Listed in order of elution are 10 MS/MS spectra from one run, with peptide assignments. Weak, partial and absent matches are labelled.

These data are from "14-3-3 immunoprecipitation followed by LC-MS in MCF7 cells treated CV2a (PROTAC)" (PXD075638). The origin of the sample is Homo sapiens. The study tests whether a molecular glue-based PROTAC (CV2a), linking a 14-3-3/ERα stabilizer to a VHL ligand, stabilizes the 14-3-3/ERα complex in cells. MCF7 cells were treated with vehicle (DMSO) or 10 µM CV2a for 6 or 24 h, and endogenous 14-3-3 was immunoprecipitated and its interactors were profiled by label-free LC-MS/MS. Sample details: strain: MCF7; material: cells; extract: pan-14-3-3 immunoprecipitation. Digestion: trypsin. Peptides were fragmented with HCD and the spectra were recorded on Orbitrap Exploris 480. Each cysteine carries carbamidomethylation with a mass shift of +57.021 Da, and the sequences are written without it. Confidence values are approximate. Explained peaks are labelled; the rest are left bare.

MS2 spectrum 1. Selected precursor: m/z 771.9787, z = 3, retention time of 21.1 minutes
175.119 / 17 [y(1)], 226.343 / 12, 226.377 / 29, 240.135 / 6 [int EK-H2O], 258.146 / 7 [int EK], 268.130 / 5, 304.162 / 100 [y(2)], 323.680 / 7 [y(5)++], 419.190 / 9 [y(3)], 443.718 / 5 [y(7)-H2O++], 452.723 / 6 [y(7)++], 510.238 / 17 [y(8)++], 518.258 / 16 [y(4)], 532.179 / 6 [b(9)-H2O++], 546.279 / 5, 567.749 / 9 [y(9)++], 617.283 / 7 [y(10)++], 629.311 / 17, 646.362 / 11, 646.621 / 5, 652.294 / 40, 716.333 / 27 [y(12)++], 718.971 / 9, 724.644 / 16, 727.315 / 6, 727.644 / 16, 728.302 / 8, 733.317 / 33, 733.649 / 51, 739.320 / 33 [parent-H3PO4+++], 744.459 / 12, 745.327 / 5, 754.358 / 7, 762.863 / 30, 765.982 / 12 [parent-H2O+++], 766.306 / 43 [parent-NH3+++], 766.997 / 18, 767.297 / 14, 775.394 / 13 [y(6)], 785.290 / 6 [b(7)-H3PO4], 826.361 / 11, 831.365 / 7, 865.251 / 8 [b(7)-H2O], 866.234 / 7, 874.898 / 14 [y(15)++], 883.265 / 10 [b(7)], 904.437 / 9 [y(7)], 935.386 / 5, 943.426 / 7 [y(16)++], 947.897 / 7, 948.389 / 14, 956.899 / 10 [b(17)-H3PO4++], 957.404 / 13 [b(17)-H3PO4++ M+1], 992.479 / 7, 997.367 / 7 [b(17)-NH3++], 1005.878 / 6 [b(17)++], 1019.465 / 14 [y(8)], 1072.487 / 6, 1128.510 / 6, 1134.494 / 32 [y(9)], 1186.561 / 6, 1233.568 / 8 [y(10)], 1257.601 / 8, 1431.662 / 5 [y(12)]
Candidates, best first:
1. CTS[Phospho]HSETPTVDDEEKVDER | 60%
2. CT[Phospho]SHSETPTVDDEEKVDER | 40%
Species: Homo sapiens; Precursor neutral mass: 2312.914 Da

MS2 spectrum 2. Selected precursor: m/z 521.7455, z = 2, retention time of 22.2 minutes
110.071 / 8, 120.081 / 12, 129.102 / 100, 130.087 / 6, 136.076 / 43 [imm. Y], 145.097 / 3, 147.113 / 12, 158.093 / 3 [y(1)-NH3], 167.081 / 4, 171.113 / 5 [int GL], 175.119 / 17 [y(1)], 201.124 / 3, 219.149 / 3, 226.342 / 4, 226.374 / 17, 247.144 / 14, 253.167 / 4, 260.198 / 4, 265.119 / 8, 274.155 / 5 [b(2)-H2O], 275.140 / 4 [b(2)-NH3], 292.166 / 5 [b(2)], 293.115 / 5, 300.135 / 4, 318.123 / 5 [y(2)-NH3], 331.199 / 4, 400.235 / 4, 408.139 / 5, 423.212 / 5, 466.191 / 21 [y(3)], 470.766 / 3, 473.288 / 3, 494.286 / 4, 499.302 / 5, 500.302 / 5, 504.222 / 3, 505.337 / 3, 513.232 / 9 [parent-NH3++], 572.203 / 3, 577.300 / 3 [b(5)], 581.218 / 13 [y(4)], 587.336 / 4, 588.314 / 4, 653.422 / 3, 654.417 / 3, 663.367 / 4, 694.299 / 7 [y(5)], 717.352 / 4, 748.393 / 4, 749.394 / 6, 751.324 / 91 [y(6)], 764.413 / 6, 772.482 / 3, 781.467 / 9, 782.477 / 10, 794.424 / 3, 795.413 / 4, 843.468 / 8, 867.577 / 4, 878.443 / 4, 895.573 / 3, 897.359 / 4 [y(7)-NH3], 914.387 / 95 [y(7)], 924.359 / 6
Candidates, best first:
1. KYGLN[Deamidated]MCR | 99%
Calculated mass: 1041.4736 Da; Species: Homo sapiens; Precursor neutral mass: 1041.476 Da

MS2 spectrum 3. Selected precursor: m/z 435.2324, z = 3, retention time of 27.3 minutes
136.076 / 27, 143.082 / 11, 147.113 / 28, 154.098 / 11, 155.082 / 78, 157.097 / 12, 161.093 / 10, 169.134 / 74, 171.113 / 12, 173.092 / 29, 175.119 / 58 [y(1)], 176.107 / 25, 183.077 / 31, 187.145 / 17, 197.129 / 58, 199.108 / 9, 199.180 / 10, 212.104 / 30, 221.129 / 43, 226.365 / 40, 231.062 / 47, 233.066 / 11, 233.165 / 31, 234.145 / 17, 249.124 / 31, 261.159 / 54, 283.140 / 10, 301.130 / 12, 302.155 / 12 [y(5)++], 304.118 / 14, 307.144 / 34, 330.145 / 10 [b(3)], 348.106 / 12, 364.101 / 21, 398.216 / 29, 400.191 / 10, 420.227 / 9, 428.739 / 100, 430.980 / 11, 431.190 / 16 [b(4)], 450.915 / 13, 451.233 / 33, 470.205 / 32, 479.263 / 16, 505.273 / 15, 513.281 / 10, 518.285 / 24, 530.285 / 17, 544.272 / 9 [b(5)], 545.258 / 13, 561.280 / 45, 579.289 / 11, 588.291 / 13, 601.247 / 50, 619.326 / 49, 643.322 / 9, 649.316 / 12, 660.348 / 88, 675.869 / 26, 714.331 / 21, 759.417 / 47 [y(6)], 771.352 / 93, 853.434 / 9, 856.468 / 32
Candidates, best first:
1. NSQTIREELGR selected as M+1 | 35%
Precursor neutral mass: 1302.675 Da (M+1 peak)

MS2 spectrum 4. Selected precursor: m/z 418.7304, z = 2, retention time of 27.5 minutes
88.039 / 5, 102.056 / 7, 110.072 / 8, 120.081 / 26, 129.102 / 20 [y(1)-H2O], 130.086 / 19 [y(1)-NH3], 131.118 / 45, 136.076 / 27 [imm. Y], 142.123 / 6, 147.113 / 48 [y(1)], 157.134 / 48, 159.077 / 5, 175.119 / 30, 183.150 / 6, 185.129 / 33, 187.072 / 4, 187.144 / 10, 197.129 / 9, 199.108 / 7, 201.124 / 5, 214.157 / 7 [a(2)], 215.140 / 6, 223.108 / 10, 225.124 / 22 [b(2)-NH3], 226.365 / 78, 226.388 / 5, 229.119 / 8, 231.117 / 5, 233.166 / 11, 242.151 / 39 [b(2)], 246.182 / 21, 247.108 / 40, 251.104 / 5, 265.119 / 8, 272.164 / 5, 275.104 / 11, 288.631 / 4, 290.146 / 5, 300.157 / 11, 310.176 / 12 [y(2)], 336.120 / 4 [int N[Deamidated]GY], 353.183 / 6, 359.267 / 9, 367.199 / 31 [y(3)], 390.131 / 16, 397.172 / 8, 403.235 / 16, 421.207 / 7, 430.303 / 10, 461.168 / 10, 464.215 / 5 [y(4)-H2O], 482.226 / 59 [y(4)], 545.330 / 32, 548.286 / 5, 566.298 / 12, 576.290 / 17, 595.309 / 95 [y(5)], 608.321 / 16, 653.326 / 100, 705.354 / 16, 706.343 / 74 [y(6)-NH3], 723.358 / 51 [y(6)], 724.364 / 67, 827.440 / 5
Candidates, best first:
1. IQLN[Deamidated]GYK | 99%
Calculated mass: 835.4440 Da; Species: Homo sapiens; Precursor neutral mass: 835.446 Da

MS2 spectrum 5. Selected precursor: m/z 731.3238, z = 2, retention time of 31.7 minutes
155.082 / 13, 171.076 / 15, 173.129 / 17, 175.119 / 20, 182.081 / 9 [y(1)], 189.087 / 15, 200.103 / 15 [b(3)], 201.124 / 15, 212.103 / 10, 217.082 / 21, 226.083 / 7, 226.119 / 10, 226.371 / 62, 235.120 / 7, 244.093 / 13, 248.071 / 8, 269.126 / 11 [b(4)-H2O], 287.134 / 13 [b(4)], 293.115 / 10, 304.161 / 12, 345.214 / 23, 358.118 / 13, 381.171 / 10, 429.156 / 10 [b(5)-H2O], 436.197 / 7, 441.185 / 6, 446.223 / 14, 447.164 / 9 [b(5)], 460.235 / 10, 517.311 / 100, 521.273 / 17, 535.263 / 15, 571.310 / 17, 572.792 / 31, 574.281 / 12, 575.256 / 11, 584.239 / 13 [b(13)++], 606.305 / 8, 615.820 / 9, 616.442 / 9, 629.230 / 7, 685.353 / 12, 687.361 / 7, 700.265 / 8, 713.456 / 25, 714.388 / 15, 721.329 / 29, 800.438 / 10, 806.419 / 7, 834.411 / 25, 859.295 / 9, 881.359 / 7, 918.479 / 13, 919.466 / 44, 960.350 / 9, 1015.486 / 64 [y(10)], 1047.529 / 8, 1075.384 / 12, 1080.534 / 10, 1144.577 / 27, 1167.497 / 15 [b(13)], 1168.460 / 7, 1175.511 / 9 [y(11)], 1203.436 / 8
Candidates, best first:
1. AGASCPSGGHVADIY | 75%
Precursor neutral mass: 1460.633 Da

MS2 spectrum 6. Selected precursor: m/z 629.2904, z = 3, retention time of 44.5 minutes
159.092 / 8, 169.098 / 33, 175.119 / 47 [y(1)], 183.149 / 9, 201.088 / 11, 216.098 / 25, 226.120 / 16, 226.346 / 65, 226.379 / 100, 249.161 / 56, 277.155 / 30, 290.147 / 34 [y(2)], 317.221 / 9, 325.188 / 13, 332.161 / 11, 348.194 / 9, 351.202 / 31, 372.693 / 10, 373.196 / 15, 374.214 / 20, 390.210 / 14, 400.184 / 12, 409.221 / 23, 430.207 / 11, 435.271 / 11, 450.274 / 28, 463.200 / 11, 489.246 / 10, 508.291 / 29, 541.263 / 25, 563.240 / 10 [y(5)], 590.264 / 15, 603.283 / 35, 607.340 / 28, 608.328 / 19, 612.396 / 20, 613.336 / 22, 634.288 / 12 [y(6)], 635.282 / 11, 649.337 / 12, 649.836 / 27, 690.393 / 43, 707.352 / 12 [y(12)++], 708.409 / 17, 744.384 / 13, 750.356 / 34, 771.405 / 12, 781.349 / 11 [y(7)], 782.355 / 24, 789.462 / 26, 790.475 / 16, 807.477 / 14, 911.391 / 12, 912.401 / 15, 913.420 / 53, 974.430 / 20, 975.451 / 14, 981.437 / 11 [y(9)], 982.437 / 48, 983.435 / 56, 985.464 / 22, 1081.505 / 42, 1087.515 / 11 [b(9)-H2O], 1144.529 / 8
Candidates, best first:
1. GDYHRYLAEFATGN[Deamidated]DR | 75%
Precursor neutral mass: 1884.849 Da

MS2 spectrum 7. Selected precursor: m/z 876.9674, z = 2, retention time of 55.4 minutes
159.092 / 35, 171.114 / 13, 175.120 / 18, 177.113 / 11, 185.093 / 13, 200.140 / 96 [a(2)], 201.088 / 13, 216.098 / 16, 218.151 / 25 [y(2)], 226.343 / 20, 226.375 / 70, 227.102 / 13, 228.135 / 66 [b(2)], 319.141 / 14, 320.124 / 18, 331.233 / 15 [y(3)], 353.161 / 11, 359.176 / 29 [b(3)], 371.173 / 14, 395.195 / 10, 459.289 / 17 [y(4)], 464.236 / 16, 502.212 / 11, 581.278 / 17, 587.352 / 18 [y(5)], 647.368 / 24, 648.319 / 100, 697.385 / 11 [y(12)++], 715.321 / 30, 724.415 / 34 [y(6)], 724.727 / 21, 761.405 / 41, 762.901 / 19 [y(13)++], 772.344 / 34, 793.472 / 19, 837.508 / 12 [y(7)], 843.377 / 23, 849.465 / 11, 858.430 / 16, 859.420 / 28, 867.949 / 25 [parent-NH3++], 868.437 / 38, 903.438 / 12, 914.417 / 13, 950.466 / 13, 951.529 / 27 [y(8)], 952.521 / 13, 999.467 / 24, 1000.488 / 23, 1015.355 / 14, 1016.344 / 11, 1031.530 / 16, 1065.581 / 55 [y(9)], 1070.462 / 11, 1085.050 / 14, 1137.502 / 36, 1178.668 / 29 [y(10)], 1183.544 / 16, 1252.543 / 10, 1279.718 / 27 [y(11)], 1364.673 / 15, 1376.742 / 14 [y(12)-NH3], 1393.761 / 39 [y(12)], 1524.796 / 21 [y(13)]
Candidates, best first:
1. NLMNTLNNLHQQLAK selected as M+1 | 99%
Calculated mass: 1750.9148 Da; Species: Homo sapiens; Precursor neutral mass: 1751.920 Da (M+1 peak)

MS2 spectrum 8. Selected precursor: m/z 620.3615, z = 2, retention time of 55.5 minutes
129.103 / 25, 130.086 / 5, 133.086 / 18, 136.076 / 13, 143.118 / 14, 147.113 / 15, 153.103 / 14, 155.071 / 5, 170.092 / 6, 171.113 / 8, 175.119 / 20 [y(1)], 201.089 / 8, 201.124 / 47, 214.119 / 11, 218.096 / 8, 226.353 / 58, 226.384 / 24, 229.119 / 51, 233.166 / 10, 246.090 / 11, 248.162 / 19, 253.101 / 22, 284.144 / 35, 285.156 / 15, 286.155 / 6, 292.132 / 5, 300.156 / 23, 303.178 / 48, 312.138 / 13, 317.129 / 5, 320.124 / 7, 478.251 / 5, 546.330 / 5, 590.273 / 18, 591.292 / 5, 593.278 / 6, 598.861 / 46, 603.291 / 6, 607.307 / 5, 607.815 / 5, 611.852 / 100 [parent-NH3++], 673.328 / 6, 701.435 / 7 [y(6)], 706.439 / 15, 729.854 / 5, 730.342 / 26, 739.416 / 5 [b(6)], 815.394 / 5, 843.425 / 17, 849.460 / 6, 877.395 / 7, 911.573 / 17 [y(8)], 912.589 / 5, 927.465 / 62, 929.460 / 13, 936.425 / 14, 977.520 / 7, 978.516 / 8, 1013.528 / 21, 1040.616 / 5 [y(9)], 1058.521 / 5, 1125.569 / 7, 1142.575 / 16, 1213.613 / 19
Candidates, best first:
1. [Carbamyl]-REPLSLINVR | 35%
Precursor neutral mass: 1238.708 Da

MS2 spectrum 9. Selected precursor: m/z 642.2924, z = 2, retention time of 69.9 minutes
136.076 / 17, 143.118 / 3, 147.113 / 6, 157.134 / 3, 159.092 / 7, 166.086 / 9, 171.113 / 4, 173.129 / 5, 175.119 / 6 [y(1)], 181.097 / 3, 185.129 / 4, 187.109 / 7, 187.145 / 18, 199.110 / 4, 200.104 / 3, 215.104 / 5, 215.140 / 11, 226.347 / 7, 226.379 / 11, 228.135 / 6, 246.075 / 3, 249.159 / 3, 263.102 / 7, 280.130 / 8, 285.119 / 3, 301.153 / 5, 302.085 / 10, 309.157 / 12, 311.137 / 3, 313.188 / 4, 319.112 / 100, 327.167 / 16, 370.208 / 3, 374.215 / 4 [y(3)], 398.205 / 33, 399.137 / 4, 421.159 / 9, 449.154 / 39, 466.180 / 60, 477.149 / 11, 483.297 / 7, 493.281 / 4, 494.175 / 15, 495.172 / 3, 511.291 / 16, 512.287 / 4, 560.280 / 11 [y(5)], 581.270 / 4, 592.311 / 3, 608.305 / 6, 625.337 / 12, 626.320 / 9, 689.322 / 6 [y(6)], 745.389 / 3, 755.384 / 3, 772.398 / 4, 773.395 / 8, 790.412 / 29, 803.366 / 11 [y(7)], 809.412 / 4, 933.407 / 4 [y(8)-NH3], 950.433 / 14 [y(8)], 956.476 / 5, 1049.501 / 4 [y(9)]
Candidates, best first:
1. SM[Oxidation]VFNEGEAQR | 90%
Calculated mass: 1282.5612 Da; Species: Homo sapiens; Precursor neutral mass: 1282.570 Da

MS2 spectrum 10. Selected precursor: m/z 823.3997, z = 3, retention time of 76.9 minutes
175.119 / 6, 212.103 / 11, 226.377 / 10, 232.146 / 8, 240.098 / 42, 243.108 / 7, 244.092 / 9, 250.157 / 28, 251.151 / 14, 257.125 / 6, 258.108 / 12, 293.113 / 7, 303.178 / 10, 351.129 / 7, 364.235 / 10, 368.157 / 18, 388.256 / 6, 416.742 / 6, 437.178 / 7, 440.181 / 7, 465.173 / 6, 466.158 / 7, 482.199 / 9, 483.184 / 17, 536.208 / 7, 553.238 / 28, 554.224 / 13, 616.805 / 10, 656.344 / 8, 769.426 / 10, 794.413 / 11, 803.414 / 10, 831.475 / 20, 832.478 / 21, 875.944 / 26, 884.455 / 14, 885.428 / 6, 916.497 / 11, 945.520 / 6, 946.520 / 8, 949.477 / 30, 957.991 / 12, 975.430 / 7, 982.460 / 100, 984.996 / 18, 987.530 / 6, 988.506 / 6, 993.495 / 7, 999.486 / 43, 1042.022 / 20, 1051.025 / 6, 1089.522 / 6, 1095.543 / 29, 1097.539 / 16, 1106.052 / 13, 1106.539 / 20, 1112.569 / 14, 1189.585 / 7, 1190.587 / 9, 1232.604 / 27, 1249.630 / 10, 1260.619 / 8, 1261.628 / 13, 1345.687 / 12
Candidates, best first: no peptide assigned
Precursor neutral mass: 2467.177 Da